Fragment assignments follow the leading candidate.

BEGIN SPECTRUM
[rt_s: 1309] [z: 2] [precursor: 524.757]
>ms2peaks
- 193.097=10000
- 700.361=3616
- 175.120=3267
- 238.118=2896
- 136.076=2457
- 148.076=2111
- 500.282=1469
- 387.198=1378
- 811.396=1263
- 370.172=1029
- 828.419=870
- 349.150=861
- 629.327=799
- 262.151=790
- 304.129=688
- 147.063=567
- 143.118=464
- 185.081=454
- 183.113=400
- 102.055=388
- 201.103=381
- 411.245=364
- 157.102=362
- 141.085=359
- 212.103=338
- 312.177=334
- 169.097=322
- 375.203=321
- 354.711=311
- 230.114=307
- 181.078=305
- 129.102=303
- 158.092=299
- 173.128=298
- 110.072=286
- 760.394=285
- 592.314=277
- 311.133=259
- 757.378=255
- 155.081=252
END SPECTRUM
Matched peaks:
y1	175.120
y3	387.198
y4	500.282
y5	629.327
y6	700.361
y7	828.419
b2	349.150
y1-NH3	158.092
y3-NH3	370.172
y7-NH3	811.396
a1	193.097
Imm-E	102.055
Imm-Y	136.076
Proposed peptides:
1. (cam)-YQAEIPDR	fairly confident
Modifications: carbamidomethylation on the N-terminus
Calculated monoisotopic mass: 1047.4985 Da
Taxon: Homo sapiens

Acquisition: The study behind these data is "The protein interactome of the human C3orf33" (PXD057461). The sample was sourced from Homo sapiens. Recorded for this sample: strain: U2OS; material: cells; genotype: stable expression of 3xFlag-tagged C3orf33; treatment: anti-Flag affinity purification; medium: DMEM high glucose with 10% FBS; extract: anti-Flag bead eluate (3xFlag peptide competition). The peptides result from digestion with trypsin. Instrument | Q Exactive.